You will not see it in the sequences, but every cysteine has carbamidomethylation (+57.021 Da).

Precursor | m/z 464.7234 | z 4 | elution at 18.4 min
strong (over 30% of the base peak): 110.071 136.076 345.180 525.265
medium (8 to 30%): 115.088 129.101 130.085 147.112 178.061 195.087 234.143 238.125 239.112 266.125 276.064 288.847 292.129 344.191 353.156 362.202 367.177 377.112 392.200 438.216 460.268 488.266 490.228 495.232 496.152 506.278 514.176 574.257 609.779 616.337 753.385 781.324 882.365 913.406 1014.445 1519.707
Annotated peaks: 147.11 (y1 +K) | 234.14 (y2 +S) | 362.20 (y3 +Q) | 525.27 (y4 +Y) | 753.39 (y6 +DI) | 913.41 (y7 +C) | 1014.45 (y8 +T) | 1519.71 (y13) | 438.22 (b5) | 495.23 (b6 +G) | 609.78 (b12 2+) | 129.10 (y1-H2O) | 130.09 (y1-NH3) | 344.19 (y3-H2O) | 345.18 (y3-NH3) | 239.11 (b6-H2O 2+) | 115.09 (a2) | 195.09 (int GH) | 266.13 (int AGH) | 276.06 (int CD) | 292.13 (int YQ) | 353.16 (int GHTG) | 377.11 (int TCD) | 110.07 (H immonium) | 136.08 (Y immonium)
Assignment: AAGHTGPLHTCDIYQSK - very high
Modifications: only the fixed ones
Formula: C79H122N24O26S
Monoisotopic mass: 1854.8683 Da
Precursor mass error: -2.0 ppm
Explained intensity: 72%
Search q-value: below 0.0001
Protein: Angiotensin-converting enzyme (ACE, P12822)
Taxon: Oryctolagus cuniculus

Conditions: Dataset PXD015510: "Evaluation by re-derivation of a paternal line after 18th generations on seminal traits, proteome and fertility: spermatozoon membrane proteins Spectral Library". Species: Oryctolagus cuniculus cuniculus. The sample: strain: paternal line R; material: spermatozoa. Proteolysis: trypsin. Which instrument? TripleTOF 5600.